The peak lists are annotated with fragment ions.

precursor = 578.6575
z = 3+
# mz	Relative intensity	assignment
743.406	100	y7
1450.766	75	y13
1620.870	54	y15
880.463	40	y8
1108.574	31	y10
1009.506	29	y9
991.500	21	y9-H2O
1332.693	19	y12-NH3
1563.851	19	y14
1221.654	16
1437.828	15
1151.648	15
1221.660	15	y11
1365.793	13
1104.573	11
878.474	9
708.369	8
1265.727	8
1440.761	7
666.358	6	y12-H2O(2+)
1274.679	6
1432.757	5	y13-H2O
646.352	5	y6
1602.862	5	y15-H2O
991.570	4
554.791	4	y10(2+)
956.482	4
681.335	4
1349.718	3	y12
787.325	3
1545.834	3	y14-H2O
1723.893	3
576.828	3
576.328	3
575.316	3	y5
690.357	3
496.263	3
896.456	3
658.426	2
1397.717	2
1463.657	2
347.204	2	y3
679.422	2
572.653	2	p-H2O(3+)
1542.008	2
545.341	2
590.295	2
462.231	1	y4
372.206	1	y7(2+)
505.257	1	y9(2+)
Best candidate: IGITQLVEHPALDATR (confidence 99%)
Modified residues: none; Formula: C76H128N22O24; Error: +2.0 ppm; Intensity explained: 74%; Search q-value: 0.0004; From protein: ABC-type transport system, sugar-family extracellular solute-binding protein (CD630_08730, Q18A65); Location: 47-62; Protein's organism: Clostridioides difficile; Measured neutral mass: 1732.951 Da

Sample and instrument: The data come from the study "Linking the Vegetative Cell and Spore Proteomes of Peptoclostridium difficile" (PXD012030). The specimen is from Clostridioides difficile 630. Experimental condition: strain: 630; method: 15N metabolic labelling; ZIC-HILIC fractionation; nanoLC FT-ICR MS/MS. Proteolytic enzyme: trypsin.